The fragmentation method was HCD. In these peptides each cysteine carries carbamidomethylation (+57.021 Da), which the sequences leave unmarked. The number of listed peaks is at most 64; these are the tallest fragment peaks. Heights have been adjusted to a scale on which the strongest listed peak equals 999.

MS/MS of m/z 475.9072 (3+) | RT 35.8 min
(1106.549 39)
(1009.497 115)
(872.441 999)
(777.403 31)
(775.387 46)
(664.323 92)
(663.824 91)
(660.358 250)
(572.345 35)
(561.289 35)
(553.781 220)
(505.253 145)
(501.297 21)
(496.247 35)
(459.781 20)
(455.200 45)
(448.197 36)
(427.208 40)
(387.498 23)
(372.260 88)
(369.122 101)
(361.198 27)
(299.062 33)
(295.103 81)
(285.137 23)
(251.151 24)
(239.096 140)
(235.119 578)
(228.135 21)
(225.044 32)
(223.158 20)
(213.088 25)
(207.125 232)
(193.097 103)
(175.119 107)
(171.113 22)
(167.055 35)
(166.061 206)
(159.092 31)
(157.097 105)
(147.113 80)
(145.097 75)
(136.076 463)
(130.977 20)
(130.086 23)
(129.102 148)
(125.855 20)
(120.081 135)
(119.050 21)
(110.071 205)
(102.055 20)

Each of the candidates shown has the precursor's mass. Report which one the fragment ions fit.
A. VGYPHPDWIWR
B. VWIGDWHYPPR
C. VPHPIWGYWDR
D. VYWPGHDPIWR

Answer: A, VGYPHPDWIWR. Matched ions (b and y): 11 for A, 2 for B, 2 for C and 3 for D.

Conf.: 99%
Matched peaks: [(110.071, "imm(H)"), (129.102, "a2"), (136.076, "imm(Y)"), (157.097, "b2"), (159.092, "imm(W)"), (175.119, "y1"), (207.125, "PH-CO internal"), (213.088, "PD internal"), (235.119, "PH internal"), (361.198, "y2"), (455.200, "GYPH internal"), (496.247, "y7-H2O++"), (505.253, "y7++"), (553.781, "y8++"), (660.358, "y4"), (663.824, "y10++"), (664.323, "y10++ 13C"), (775.387, "y5"), (872.441, "y6"), (1009.497, "y7"), (1106.549, "y8")]